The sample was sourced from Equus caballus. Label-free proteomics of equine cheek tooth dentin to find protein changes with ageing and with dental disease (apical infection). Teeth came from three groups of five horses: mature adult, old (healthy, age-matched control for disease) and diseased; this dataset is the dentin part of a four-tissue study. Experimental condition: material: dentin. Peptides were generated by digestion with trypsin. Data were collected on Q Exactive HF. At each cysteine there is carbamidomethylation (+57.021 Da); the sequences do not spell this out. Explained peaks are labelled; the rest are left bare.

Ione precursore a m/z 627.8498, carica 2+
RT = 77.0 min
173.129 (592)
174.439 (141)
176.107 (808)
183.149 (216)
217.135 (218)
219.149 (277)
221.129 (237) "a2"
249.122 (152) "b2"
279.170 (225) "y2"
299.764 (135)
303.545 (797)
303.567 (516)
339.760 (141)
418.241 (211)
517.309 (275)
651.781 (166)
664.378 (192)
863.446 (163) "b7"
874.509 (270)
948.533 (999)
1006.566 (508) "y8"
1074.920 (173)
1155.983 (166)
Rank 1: FTVDRPFLFL
Certainty: 0.65
Alternatives: none
Precursor neutral mass: 1253.685 Da